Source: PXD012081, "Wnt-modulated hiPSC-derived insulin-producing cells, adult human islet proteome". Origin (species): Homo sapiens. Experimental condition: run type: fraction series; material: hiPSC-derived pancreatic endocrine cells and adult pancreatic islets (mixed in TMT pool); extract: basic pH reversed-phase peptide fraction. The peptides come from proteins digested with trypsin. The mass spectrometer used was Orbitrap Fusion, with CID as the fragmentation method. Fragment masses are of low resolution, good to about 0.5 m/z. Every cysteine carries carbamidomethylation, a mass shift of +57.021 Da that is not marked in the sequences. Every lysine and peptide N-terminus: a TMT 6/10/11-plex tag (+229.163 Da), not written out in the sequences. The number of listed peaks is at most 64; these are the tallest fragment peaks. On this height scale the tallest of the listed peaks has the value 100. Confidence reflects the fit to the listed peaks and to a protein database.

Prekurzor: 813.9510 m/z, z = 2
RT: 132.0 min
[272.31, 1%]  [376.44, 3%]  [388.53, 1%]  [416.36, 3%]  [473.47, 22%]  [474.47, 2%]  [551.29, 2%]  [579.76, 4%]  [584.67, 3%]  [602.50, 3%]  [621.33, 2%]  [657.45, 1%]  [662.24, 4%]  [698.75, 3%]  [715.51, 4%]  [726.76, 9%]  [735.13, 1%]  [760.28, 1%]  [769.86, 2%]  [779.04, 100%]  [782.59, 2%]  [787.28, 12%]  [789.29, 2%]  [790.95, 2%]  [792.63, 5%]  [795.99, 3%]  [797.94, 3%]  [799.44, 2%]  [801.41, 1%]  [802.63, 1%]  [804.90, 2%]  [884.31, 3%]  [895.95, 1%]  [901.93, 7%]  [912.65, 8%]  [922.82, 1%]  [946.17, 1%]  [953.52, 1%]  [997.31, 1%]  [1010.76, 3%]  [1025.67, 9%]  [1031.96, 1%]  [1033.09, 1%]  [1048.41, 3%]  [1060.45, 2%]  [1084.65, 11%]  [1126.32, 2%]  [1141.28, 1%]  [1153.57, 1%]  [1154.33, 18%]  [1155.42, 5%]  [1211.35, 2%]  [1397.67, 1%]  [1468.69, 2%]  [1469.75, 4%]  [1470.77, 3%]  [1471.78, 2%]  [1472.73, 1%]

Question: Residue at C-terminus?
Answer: Lysine (K)

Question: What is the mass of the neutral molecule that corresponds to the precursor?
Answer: 1625.887 Da, calculated as (m/z − 1.00728) × 2.

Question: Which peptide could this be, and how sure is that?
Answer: GEYFWLEPK, 0.99

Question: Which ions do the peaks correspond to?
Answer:
mz,ion
376.44,y_1
416.36,b_2
473.47,y_2
474.47,y_2 iso1
584.67,y_3-H2O
602.50,y_3
715.51,y_4
726.76,b_4
912.65,b_5
1025.67,b_6